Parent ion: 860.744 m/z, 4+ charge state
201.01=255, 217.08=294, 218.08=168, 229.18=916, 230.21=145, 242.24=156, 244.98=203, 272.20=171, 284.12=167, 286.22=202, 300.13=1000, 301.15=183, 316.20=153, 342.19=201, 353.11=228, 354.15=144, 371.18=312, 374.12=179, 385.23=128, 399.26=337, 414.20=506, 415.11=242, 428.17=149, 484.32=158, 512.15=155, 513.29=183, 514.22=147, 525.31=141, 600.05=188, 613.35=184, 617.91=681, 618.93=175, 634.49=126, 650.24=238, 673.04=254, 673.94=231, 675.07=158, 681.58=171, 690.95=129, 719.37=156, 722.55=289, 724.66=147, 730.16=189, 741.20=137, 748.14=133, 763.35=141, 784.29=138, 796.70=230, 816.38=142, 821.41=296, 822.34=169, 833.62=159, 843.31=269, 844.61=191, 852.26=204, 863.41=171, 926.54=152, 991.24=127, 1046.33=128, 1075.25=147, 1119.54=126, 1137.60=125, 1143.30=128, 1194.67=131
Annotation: 201.01 a2 or y2-NH3, 229.18 b2, 272.20 a3, 300.13 b3, 371.18 a4 or b7++, 399.26 b4, 414.20 y4, 512.15 b5, 513.29 y5, 617.91 y12++, 650.24 y6, 763.35 y7, 796.70 y21+++, 833.62 b15++, 863.41 y23+++, 1119.54 y11-H2O, 1137.60 y11, 1143.30 b20-H2O++, 1194.67 y21++
Rank 1: LDAVLDILSIAK(+70.04)VDELWIQPSSSLLHVPVAK
Conf.: 35%
Other candidates: LDAVLDIISIAK(+70.04)VDELWIQPSSSLLHVPVAK (35%); another sequence or form (30%)
The sequence fits with Ile and with Leu.
Precursor neutral mass: 3438.947 Da

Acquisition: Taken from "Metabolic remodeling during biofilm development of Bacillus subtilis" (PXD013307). Sample organism: Bacillus subtilis subsp. subtilis NCIB 3610 = ATCC 6051 = DSM 10. Experimental condition: strain: NCIB 3610; material: pellicle biofilm cells; time: 28 h. Enzyme used for proteolysis: trypsin. The data were collected using HCD fragmentation. Fragments were measured at unit resolution, so match them within 0.5 m/z.